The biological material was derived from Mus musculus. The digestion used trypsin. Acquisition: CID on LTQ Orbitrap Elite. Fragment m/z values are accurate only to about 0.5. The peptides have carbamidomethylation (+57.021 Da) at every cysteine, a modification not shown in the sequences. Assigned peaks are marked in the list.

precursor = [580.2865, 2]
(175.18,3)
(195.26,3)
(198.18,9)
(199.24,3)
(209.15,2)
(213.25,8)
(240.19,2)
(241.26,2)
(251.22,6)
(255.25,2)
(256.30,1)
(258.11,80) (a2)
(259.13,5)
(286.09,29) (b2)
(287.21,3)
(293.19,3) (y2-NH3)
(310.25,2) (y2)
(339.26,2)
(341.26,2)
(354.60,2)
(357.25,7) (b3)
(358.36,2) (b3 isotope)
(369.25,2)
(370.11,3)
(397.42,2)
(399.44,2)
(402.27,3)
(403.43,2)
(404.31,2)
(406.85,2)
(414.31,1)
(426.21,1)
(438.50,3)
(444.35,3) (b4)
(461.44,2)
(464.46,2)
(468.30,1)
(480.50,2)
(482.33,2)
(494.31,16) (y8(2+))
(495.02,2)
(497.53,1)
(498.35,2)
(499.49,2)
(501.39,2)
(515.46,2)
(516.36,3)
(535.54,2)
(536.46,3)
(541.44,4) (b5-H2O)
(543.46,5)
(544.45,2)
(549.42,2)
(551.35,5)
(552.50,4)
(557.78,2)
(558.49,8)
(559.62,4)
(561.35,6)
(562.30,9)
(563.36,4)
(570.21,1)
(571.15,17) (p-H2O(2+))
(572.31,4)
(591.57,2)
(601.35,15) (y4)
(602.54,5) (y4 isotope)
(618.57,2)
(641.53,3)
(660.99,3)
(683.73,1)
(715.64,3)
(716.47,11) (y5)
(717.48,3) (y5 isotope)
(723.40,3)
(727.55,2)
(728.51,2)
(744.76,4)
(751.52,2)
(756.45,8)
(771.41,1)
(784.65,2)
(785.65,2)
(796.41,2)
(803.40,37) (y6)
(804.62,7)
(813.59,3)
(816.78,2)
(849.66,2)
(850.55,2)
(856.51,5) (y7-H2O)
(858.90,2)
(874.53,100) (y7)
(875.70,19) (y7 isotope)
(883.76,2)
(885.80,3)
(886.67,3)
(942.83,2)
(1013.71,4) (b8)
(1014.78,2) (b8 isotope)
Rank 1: (carb)-EIASDYKYK, probability 85%; alternatively anything else, probability 15%
Formula: C52H78N12O18; Error: +2.4 ppm; Share of listed intensity explained: 62%; Source protein: Nebulin (Neb, A0A571BF58); Taxon: Mus musculus; Stretches of unproven order: Y6-K7